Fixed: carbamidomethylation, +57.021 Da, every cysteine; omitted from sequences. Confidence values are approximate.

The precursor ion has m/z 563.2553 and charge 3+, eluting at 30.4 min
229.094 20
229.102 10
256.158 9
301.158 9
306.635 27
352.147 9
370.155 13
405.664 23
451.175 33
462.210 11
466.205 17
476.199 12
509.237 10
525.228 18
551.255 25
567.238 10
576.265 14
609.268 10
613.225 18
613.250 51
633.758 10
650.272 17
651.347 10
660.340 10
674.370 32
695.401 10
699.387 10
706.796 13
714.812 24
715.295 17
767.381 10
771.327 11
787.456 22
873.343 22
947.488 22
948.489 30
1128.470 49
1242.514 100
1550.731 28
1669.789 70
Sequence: HSYHSECINNWLK (prob. 90%)
PTMs: only the fixed ones; Molecular formula: C74H106N22O22S; Calculated monoisotopic mass: 1686.7573 Da; Mass error: -7.8 ppm; Matched intensity: 48%; Observed mass: 1686.744 Da; Residues whose order the peaks leave open: S2-H4, W11-K13
Assigned peaks: 674.370 [y5] | 787.456 [y6] | 947.488 [y7] | 1550.731 [y12] | 525.228 [b4] | 306.635 [b5²⁺] | 451.175 [b7²⁺] | 1128.470 [b9] | 1242.514 [b10] | 370.155 [b3-H2O] | 613.250 [b10-NH3²⁺] | 229.094 [int(NN)]

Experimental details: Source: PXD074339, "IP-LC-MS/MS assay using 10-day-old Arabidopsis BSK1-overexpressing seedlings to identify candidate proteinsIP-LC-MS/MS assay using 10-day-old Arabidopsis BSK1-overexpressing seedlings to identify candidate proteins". The sample material stems from Arabidopsis thaliana. Experimental condition: material: seedlings; time: 10 days; extract: anti-GFP immunoprecipitation. Peptides were produced with trypsin as the protease. Peptides were fragmented with CID and the spectra were recorded on timsTOF Pro.